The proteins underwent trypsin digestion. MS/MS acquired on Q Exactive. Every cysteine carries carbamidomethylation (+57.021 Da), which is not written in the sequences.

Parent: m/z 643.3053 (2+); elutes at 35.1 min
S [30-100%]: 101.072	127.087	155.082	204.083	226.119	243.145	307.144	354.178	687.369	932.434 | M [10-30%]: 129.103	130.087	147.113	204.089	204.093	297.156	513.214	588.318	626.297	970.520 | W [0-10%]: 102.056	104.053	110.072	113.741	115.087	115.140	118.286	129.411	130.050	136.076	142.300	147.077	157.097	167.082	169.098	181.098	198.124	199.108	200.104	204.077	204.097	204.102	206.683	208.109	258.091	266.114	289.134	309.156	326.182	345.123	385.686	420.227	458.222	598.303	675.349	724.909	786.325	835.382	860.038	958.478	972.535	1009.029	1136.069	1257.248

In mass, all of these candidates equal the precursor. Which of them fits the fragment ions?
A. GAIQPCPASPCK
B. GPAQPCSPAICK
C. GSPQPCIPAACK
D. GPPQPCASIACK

Answer B: GPAQPCSPAICK.

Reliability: very high, 99%
Ions assigned:
147.113,y1
307.144,y2
420.227,y3
588.318,y5
675.349,y6
835.382,y7
932.434,y8
155.082,b2
226.119,b3
354.178,b4
129.103,y1-H2O
130.087,y1-NH3
289.134,y2-H2O
208.109,b3-H2O
127.087,a2
198.124,a3
326.182,a4
169.098,internal-PA
200.104,internal-AQ
258.091,internal-PC
297.156,internal-PAQ
345.123,internal-PCS
513.214,internal-PCSPA
626.297,internal-PCSPAI
101.072,Q immonium